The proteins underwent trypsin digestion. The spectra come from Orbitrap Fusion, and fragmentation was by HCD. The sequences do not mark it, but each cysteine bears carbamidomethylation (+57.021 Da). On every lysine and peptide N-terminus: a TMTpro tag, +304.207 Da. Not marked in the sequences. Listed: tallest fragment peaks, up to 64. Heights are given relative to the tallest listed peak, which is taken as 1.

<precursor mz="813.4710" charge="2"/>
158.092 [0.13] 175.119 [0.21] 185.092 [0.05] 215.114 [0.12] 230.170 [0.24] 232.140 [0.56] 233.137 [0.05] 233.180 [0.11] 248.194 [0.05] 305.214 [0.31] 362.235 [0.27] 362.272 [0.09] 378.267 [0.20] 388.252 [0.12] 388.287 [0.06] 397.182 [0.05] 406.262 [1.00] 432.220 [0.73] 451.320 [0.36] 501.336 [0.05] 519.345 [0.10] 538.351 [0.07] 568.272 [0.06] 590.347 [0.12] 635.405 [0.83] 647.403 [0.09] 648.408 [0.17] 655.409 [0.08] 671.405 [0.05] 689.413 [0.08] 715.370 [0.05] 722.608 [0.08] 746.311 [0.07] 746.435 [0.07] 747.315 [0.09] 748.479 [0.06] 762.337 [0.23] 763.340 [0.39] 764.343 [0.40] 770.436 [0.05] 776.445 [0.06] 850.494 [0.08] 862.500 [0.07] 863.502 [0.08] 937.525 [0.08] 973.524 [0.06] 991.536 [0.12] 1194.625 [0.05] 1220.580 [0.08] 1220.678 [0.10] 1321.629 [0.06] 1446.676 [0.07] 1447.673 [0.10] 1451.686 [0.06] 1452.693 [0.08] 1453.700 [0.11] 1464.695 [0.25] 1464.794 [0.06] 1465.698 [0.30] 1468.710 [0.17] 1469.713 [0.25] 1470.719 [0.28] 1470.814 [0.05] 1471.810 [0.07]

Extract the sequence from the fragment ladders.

Converting the precursor at m/z 813.4710 (2+) to neutral mass gives 1624.927 Da.

y ions: C-terminus first, starting mass water plus a proton (19.018):
y1 451.320: +432.302 = K(+304.21)
y2 538.351: +87.031 = S
y3 635.405: +97.054 = P
y5 850.494: +215.089 = possibly N + T, or Q + S
y6 937.525: +87.031 = S
y? 1220.678: +283.153 = residues not identified by this step
Subtracting the last y ion from MH+: 405.26 = T with the terminal +304.21

Reading from the N-terminal end, the b series starts at a proton (1.007):
b1 406.262: +405.255 = T with the terminal +304.21
b3 590.347: +184.085 = possibly P + S
b4 689.413: +99.066 = V
b5 776.445: +87.032 = S
b7 991.536: +215.091 = possibly N + T, or Q + S
MH+ less water exceeds the last b ion by 616.39, corresponding to residues not identified by this step

Result: T(184.085 Da)VS(215.091 Da)PSK, incomplete where a mass is shown.

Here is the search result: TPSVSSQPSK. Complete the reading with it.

- PS: calculated 184.085, observed 184.085
- SQ: calculated 215.091, observed 215.091
Its calculated mass is 1624.928 Da, and the precursor gives 1624.927.

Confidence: very strong
Interpreted peaks: 451.320 [y1], 538.351 [y2], 635.405 [y3], 850.494 [y5], 937.525 [y6], 1220.678 [y9], 406.262 [b1], 590.347 [b3], 689.413 [b4], 776.445 [b5], 991.536 [b7], 746.435 [y4-NH3], 671.405 [b4-H2O], 973.524 [b7-H2O], 378.267 [a1], 305.214 [whole tag]